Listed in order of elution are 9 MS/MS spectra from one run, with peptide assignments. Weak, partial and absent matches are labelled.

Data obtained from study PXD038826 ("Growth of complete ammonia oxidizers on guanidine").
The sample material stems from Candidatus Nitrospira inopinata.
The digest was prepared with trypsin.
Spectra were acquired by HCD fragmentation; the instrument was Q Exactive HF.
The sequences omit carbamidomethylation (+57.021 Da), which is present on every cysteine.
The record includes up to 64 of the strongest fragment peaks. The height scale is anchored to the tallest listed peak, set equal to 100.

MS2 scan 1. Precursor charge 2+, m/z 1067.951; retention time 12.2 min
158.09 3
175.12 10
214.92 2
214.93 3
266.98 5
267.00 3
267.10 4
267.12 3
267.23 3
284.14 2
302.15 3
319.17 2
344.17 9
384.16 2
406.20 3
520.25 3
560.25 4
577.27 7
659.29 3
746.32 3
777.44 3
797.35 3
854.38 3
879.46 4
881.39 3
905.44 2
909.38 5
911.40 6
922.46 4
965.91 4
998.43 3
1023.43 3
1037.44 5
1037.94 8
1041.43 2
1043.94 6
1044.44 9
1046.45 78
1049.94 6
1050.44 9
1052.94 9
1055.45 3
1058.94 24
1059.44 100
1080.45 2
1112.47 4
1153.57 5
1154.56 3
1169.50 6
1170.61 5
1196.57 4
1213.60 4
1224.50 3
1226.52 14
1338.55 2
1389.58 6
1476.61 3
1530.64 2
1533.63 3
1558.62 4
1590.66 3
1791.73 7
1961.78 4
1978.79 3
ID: [Carbamyl]-GSRGGSGGSYGGGGSGGGYGGGSGSR
Match probability: 85%
Other possibilities: n/a
Modified residues: carbamylation on the N-terminus; Calculated monoisotopic mass: 2133.8808 Da; Source protein: Keratin, type I cytoskeletal 9 (KRT9, P35527); Species: Homo sapiens; Stretches of unproven order: G1-R3, G4-S6, G18-Y19, G24-S25
Matched peaks:
1059.44 p-17^2+
1058.94 p-18^2+
1226.52 y16
175.12 y1
344.17 b3
577.27 y7
1791.73 y23
911.40 y11
1169.50 y15
1389.58 y17
1037.44 y13-18
909.38 b10
965.91 y24-17^2+
1558.62 b19
560.25 y7-17
1112.47 y14
1533.63 y19
797.35 y9
520.25 y6
158.09 y1-17
1590.66 y20
998.43 y12
1055.45 y13
746.32 b9
1476.61 y18
659.29 b8
854.38 y10
1224.50 b15
406.20 y4
1023.43 b12
302.15 y3-17
881.39 a10
319.17 y3
1080.45 b13
1338.55 b17
1530.64 a19
384.16 b4-17

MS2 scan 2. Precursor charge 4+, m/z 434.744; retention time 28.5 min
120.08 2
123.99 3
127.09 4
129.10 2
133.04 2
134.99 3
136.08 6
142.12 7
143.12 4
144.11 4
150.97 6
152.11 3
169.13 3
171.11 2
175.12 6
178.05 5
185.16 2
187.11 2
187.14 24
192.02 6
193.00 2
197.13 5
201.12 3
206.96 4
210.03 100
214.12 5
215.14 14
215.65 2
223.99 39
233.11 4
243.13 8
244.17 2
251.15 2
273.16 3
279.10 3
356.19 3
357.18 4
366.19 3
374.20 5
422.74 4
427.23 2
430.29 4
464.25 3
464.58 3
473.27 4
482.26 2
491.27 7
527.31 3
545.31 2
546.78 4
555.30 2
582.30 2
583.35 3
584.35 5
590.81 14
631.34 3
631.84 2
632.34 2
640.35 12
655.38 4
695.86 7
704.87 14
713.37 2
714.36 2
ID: LTLEVAQHLGEN[Deamidated]RVR
Match probability: 98%
Other possibilities: n/a
Modified residues: deamidation on N12; Calculated monoisotopic mass: 1734.9377 Da; Source protein: ATP synthase subunit beta (atpD, A0A0S4KNY5); Species: Candidatus Nitrospira; Stretches of unproven order: L1-T2, G10-E11, R13-V14
Matched peaks:
187.14 a2
590.81 y10^2+
704.87 y12^2+
215.14 b2
640.35 y11^2+
695.86 y12-18^2+
491.27 y8^2+
175.12 y1
197.13 b2-18
422.74 y7^2+
430.29 y3
546.78 y9-17^2+
273.16 y4^2+
527.31 y4-18
631.34 y11-18^2+
366.19 y6^2+
713.37 y6-18
427.23 y11^3+
555.30 y9^2+
215.65 y3^2+
714.36 y6-17
545.31 y4
632.34 y11-17^2+ isotope
631.84 y11-17^2+
482.26 y8-18^2+
582.30 y10-17^2+

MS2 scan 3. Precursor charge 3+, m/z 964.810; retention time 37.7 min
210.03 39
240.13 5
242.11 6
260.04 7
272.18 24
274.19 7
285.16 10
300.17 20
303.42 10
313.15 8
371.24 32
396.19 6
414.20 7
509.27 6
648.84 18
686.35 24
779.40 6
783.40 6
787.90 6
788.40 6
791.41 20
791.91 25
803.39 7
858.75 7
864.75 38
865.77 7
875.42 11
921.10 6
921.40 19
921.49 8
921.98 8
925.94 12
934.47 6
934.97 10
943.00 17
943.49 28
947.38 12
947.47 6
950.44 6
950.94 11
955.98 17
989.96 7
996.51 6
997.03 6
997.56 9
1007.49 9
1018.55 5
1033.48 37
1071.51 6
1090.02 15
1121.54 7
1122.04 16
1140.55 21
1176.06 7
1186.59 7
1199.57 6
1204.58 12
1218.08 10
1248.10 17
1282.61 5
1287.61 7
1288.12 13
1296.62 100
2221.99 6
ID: IWPSGATISQTSGHGDFRSPWHDVPR at M+1
Match probability: 99%
Other possibilities: n/a
Modified residues: none; Calculated monoisotopic mass: 2890.3899 Da; Source protein: Amidohydrolase (NITINOP_2052, A0A0S4KUP1); Species: Candidatus Nitrospira; Stretches of unproven order: I1-W2, S12-G13, H14-D16, F17-D23, P25-R26
Matched peaks:
1296.62 y24^2+
864.75 y24^3+
1033.48 y18^2+
371.24 y3
272.18 y2
1140.55 y20^2+
300.17 b2
648.84 y10^2+
1248.10 y23^2+
1090.02 y19^2+
1288.12 y24-17^2+
925.94 y16^2+
1204.58 y22^2+
875.42 y15^2+
313.15 int. PSGA
1287.61 y24-18^2+
414.20 int. PSGAT
989.96 y17^2+
803.39 y13^2+
1176.06 y21^2+
242.11 int. PSG

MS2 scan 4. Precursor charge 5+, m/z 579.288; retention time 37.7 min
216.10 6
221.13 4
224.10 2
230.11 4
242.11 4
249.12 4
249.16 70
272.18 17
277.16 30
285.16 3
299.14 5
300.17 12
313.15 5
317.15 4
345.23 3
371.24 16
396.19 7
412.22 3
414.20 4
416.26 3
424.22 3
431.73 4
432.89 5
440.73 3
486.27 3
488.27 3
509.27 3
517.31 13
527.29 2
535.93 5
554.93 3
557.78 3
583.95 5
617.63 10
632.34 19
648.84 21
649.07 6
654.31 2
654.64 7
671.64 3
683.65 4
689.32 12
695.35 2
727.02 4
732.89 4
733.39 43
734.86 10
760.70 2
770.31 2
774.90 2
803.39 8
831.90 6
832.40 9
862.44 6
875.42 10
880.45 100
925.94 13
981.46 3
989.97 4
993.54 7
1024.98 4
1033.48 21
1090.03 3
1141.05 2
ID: IWPSGATISQTSGHGDFRSPWHDVPR at M+1
Match probability: 99%
Other possibilities: n/a
Modified residues: none; Calculated monoisotopic mass: 2890.3899 Da; Source protein: Amidohydrolase (NITINOP_2052, A0A0S4KUP1); Species: Candidatus Nitrospira; Stretches of unproven order: I1-W2, S4-A6, G15-D16, F17-H22, V24-R26
Matched peaks:
648.84 y10^2+
1033.48 y18^2+
371.24 y3
925.94 y16^2+
689.32 y18^3+
300.17 b2
875.42 y15^2+
617.63 y16^3+
734.86 y12^2+
832.40 y23^3+
803.39 y13^2+
831.90 y14^2+
216.10 int. SGA
299.14 int. SQT-18
432.89 y10^3+
535.93 y13^3+
583.95 y15^3+
313.15 int. PSGA
989.97 y17^2+
317.15 int. SQT
414.20 int. PSGAT
1024.98 y18-17^2+
727.02 y19^3+
230.11 int. GAT
242.11 int. PSG
486.27 y4
1090.03 y19^2+
554.93 y14^3+
981.46 y17-17^2+
695.35 b7-18
224.10 int. PSG-18
527.29 int. PSGATI
760.70 y20^3+

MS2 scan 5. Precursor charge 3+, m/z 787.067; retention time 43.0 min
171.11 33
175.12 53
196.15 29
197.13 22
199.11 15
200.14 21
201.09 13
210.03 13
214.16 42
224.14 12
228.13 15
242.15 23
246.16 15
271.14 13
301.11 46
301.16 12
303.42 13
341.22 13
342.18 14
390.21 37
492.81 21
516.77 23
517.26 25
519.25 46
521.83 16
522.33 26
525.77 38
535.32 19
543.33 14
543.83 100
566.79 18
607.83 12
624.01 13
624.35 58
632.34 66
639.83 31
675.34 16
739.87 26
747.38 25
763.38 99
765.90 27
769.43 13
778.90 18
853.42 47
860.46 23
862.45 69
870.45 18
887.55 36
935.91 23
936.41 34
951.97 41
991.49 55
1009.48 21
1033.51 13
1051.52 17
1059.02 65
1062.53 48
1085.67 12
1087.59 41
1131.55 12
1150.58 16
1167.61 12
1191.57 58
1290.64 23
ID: QIVDSRGNPTVEAEVMLESGAR at M+1
Match probability: 99%
Other possibilities: n/a
Modified residues: none; Calculated monoisotopic mass: 2357.1645 Da; Source protein: Enolase (eno, A0A0S4L042); Species: Candidatus Nitrospira; Stretches of unproven order: Q1-I2, S5-N8, P9-T10, S19-G20
Matched peaks:
763.38 y7
862.45 y8
632.34 y6
1059.02 y20^2+
1191.57 y11
991.49 y9
175.12 y1
1062.53 y10
853.42 b8-17
519.25 y5
214.16 a2
951.97 y18^2+
525.77 b10-18^2+
390.21 y4
171.11 int. PT-28
639.83 b12-18^2+
739.87 b14-18^2+
1290.64 y12
242.15 b2
1009.48 y19^2+
870.45 b8
1051.52 b10-17
1150.58 b11-17
675.34 b13-18^2+
199.11 int. PT
246.16 y2
341.22 b3
201.09 int. EA
1167.61 b11
224.14 b2-18

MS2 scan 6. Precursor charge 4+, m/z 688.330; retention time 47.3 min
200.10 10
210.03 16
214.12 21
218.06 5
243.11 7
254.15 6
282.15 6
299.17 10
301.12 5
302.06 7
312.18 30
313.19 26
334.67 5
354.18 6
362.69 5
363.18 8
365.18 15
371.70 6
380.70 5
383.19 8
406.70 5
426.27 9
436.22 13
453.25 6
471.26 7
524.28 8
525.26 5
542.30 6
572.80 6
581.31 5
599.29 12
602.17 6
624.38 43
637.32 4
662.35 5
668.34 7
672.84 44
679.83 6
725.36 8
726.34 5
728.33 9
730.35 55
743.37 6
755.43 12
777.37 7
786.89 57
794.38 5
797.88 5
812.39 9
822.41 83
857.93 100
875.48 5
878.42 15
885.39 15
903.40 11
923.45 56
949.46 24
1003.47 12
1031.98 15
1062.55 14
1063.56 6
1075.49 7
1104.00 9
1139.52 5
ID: QAVTAAGSGCMAAIDAERFLEASEHR at M+2
Match probability: 99%
Other possibilities: n/a
Modified residues: only the fixed ones; Calculated monoisotopic mass: 2747.2755 Da; Source protein: Thioredoxin reductase (trxB, A0A0S4KTK3); Species: Candidatus Nitrospira; Stretches of unproven order: Q1-A2, T4-A5, G7-S8, R18-L20, A22-E24, H25-R26
Matched peaks:
857.93 y15^2+
822.41 y14^2+
786.89 y13^2+
923.45 y16^2+
730.35 y12^2+
672.84 y11^2+
312.18 y2
1031.98 y18^2+
885.39 b10-18
1003.47 y17^2+
599.29 y5
903.40 b10
200.10 b2
299.17 b3
1104.00 y20^2+
728.33 y6
383.19 b4-17
725.36 b9-18
524.28 b6-18
471.26 b5
668.34 b8-18
282.15 b3-17
572.80 y9^2+
453.25 b5-18
743.37 b9
542.30 b6
581.31 b7-18
525.26 b6-17
726.34 b9-17
218.06 int. GC
1139.52 y21^2+
637.32 y10^2+

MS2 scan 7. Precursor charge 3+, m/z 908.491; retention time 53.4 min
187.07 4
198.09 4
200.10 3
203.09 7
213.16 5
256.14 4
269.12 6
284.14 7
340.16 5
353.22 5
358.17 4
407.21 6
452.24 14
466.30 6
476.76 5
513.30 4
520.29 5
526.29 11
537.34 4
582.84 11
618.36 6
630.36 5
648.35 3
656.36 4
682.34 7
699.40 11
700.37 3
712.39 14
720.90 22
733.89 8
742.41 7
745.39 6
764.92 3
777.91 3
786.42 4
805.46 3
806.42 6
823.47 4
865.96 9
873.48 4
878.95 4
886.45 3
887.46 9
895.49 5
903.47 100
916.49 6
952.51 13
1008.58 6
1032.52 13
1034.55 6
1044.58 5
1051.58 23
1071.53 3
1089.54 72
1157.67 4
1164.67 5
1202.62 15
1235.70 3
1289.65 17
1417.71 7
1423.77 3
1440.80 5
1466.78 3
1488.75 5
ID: LVEK[Carbamyl]GEPVGVIAAQSIGEPGTQLTMR
Match probability: 50%
Other possibilities: [Carbamyl]-LVEKGEPVGVIAAQSIGEPGTQLTMR (prob. 25%)
Too few site-determining ions to place the modification firmly.
Matched peaks, taking the likeliest candidate:
903.47 y8
1089.54 y10
1051.58 b10
1289.65 y12
1202.62 y11
452.24 y8^2+
1032.52 y9
952.51 b9
582.84 b11^2+
526.29 b10^2+
682.34 b6-17
1417.71 y13
618.36 b12^2+
407.21 y3
806.42 y7
466.30 int. PVGVI
1034.55 b10-17
520.29 y4
340.16 int. EK[Carbamyl]G-18
213.16 b2
476.76 b9^2+
895.49 b8
1164.67 b11
353.22 int. PVGV
1488.75 y14
537.34 int. PVGVIA
187.07 int. GE
513.30 b4
358.17 int. EK[Carbamyl]G
200.10 int. AQ
1071.53 y10-18
648.35 y5
886.45 y8-17
1235.70 b12

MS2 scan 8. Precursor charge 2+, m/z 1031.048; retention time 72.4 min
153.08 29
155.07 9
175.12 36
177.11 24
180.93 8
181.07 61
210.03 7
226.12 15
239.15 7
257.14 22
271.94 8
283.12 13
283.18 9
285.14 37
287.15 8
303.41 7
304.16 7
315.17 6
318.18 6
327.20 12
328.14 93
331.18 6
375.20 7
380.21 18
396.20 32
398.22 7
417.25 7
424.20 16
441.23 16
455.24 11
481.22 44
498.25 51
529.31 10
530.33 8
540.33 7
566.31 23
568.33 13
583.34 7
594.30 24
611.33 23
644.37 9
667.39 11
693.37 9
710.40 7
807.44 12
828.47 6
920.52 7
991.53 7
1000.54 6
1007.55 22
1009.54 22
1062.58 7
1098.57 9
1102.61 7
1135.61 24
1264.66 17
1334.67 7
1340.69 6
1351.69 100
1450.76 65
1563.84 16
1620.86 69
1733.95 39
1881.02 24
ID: [Carbamyl]-HFLGLVSEQSLYNLLER
Match probability: 90%
Other possibilities: n/a
Modified residues: carbamylation on the N-terminus; Calculated monoisotopic mass: 2060.0691 Da; Source protein: Uncharacterized oxidoreductase YrpG (yrpG, A0A0S4KXN7); Species: Candidatus Nitrospira; Stretches of unproven order: none
Matched peaks:
1351.69 y11
328.14 b2
1620.86 y14
1450.76 y12
181.07 b1
498.25 b4
1733.95 y15
175.12 y1
153.08 a1
1135.61 y9
1881.02 y16
611.33 b5
1007.55 y8
1264.66 y10
1563.84 y13
441.23 b3
807.44 y6
644.37 y5
530.33 y4
920.52 y7
417.25 y3
304.16 y2
583.34 a5
710.40 b6
318.18 int. FLG

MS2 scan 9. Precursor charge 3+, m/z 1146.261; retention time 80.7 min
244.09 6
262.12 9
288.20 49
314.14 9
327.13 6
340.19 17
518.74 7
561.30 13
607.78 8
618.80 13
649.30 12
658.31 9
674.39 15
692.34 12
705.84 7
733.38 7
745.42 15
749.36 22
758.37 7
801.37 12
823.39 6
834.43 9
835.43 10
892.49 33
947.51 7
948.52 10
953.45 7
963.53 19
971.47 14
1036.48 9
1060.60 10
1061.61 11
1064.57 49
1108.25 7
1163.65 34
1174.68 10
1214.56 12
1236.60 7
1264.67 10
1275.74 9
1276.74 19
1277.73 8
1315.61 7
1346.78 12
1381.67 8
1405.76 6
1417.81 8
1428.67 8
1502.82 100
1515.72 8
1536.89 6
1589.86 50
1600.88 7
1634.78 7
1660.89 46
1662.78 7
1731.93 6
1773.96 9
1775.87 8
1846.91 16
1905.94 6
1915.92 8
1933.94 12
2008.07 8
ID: NFPGRNDGINETLSFLASPEIVTAFAITGDLR at M+1
Match probability: 99%
Other possibilities: n/a
Modified residues: none; Calculated monoisotopic mass: 3434.7470 Da; Source protein: Aconitate hydratase A (acnA, A0A0S4KU51); Species: Candidatus Nitrospira; Stretches of unproven order: N1-F2, P3-D7, G8-I9, N10-E11, T28-D30, L31-R32
Matched peaks:
1502.82 y14
1589.86 y15
288.20 y2
1064.57 y10
1660.89 y16
1163.65 y11
892.49 y8
749.36 b14-18^2+
1276.74 y12
963.53 y9
340.19 int. PEI
1846.91 b17
745.42 y7
674.39 y6
971.47 b9
561.30 y5
1933.94 b18
1214.56 b11
801.37 b7
649.30 b12-18^2+
314.14 int. SPE
658.31 b12^2+
262.12 b2
1515.72 b14
607.78 b11^2+
1915.92 b18-18
2008.07 y19
1775.87 b16
1315.61 b12
758.37 b14^2+
1662.78 b15
705.84 b13-18^2+
1634.78 a15
1405.76 y13
1905.94 a18
823.39 b15-17^2+
244.09 int. NE